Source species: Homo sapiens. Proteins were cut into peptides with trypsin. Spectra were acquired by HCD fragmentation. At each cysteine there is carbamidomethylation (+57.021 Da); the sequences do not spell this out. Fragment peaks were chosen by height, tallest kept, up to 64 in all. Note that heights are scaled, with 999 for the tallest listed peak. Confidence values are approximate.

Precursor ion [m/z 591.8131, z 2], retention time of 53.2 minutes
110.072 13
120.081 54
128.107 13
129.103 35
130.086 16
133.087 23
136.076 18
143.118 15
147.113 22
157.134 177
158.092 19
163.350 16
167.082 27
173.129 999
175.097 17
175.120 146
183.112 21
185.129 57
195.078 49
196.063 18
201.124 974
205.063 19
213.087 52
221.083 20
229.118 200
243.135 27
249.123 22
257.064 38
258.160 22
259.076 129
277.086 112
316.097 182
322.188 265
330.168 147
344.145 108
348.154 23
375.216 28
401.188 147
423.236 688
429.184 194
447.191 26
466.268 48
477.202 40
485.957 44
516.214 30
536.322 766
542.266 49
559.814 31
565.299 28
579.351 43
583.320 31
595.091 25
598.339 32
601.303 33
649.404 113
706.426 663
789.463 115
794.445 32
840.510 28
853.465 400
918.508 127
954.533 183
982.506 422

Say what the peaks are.
  175.12 y1
  322.19 y2
  423.24 y3
  536.32 y4
  649.40 y5
  706.43 y6
  853.47 y7
  982.51 y8
  201.12 b2
  330.17 b3
  477.20 b4
  158.09 y1-NH3
  789.46 y7-CH4SO
  918.51 y8-CH4SO
  183.11 b2-H2O
  516.21 b5-H2O
  173.13 a2
  559.81 precursor-CH4SO(2+)
  205.06 internal M(+15.99)G
  243.14 internal LE
  249.12 internal TF
  259.08 internal EM(+15.99)-H2O
  277.09 internal EM(+15.99)
  447.19 internal LEM(+15.99)G
  120.08 immonium F

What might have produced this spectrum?
SLEM(+15.99)GLLTFR, probability 0.99

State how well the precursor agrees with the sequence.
+0.2 ppm, based on a calculated m/z of 591.8130.